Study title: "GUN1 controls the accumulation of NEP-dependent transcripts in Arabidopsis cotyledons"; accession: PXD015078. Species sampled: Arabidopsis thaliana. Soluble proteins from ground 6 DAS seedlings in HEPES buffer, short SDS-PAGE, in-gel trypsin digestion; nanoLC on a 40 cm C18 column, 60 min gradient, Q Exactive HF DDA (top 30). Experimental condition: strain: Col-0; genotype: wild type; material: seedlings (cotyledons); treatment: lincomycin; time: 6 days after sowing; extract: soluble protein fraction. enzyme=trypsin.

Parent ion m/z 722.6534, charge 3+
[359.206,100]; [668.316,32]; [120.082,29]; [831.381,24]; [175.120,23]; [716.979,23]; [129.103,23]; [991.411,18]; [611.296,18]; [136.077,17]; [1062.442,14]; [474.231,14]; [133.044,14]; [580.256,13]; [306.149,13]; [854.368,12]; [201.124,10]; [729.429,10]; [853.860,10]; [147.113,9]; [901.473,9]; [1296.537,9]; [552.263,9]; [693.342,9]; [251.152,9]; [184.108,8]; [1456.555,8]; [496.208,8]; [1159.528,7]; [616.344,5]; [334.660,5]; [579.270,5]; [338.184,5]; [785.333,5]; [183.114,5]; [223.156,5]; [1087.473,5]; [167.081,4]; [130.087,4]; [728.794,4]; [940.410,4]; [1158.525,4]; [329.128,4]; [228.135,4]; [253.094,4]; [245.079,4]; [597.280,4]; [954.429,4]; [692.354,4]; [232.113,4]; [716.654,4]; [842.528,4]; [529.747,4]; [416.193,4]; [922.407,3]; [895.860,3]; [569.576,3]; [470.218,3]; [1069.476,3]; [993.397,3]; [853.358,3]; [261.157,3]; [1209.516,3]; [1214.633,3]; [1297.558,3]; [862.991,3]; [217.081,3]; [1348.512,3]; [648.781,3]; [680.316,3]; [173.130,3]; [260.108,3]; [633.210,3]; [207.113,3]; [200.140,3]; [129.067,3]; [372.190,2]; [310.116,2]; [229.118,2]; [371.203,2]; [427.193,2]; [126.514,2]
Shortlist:
#1 QMSLHLC[Carbamidomethyl]SFAC[Carbamidomethyl]YGHDPSR (99%)
Chemical formula: C91H136N28O28S3; Monoisotopic mass: 2164.9241 Da; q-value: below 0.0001; Source protein: Oil body-associated protein 2A (OBAP2A, Q941A4); Species: Arabidopsis thaliana; Observed mass: 2164.938 Da; Order not fixed by the main ion series: Q1-M2, S3-L4, P16-S17
What each peak is: 359.21 [y3] | 668.32 [y6] | 120.08 [Imm-F] | 831.38 [y7] | 175.12 [y1] | 716.98 [parent-NH3 3+] | 991.41 [y8] | 611.30 [y5] | 136.08 [Imm-Y] | 1062.44 [y9] | 474.23 [y4] | 133.04 [Imm-C(cam)] | 580.26 [b5-NH3] | 306.15 [y5 2+] | 854.37 [y14 2+ isotope] | 201.12 [internal SL] | 853.86 [y14 2+] | 1296.54 [y11] | 693.34 [b6-NH3] | 251.15 [internal LH] | 1456.56 [y12] | 496.21 [y8 2+] | 334.66 [y6 2+] | 579.27 [b5-H2O] | 338.18 [internal SLH] | 785.33 [y13 2+] | 183.11 [internal SL-H2O] | 223.16 [internal LH-CO] | 1087.47 [b9-NH3] | 728.79 [y12 2+] | 940.41 [b8-NH3] | 1158.53 [b10-NH3] | 329.13 [b3-H2O] | 253.09 [internal HD] | 597.28 [b5] | 692.35 [b6-H2O] | 232.11 [a2] | 716.65 [parent-H2O 3+] | 416.19 [y7 2+] | 895.86 [b15-NH3 2+] | 470.22 [b8-H2O 2+] | 853.36 [b7-NH3] | 1209.52 [y10] | 648.78 [y11 2+] | 173.13 [internal SL-CO] | 260.11 [b2] | 310.12 [internal GHD] | 427.19 [b7-NH3 2+]